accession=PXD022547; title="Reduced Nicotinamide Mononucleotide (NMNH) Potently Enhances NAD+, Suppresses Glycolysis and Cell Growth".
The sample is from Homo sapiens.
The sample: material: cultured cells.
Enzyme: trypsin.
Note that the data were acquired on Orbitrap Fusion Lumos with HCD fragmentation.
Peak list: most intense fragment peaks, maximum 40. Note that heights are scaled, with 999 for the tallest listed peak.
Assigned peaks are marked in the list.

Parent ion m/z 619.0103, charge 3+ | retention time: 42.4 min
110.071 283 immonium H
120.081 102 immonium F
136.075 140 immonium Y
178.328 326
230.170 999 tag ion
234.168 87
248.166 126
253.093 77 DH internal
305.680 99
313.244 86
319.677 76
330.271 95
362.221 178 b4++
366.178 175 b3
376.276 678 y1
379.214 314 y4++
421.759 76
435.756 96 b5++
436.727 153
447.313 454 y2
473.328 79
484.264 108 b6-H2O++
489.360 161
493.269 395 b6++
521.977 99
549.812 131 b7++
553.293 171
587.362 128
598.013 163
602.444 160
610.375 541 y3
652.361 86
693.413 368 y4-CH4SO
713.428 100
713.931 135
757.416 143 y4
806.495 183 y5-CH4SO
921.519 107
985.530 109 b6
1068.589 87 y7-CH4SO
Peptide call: LDHK(+229.16)FDLM(+15.99)YAK(+229.16)
Confidence: confident, 99%
Alternative assignments: none
Modifications: a TMT 6/10/11-plex tag on K4, oxidation on M8 and a TMT 6/10/11-plex tag on K11 | Calculated mass: 1854.0115 Da | Mass error: -1.3 ppm | Bonds covered: 8 of 10 | Measured neutral mass: 1854.009 Da | Stretches of unproven order: L1-H3